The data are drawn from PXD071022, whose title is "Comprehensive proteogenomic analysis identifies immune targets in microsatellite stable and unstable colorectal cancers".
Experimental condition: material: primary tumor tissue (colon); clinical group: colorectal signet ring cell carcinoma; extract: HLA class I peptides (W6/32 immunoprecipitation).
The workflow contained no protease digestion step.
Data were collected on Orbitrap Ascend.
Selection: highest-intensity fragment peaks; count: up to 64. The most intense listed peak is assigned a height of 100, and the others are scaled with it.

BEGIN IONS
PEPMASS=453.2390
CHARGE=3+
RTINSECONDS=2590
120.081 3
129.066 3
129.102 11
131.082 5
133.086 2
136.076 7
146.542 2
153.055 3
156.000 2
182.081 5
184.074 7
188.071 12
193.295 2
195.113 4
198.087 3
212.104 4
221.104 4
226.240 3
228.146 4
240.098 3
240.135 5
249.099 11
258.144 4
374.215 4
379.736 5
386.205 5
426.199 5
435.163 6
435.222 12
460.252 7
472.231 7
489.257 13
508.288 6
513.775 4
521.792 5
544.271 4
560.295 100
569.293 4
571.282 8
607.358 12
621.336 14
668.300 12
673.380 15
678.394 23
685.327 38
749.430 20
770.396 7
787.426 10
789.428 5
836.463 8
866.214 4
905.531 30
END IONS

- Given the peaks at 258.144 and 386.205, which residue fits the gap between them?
  Between the peaks lies a gap of 128.061, matching glutamine (Q), for which the residue mass is 128.059.

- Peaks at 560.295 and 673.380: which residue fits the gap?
  Between the peaks lies a gap of 113.085, matching leucine or isoleucine (L/I), for which the residue mass is 113.084.

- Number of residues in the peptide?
  The peptide has 11 residues.

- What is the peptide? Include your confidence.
  KEQGQNLARQW (99%)

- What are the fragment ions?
  489.257 (y3), 560.295 (y4), 673.380 (y5), 787.426 (y6), 258.144 (b2), 386.205 (b3), 571.282 (b5), 685.327 (b6), 435.222 (b8^2), 472.231 (y3-NH3), 770.396 (y6-NH3), 240.135 (b2-H2O), 426.199 (b4-NH3), 668.300 (b6-NH3), 228.146 (int(AR))

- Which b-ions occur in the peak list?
  b2, b3, b5, b6 and b8.

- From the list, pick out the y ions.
  y3, y4, y5 and y6.

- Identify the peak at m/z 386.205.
  At m/z 386.205: b3, corresponding to the first 3 residues (KEQ), charge 1+.

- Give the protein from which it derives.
  Ras-related protein Rap-1A (RAP1A, P62834), residues 128 to 138 (not unique: other genes encoding it, 2).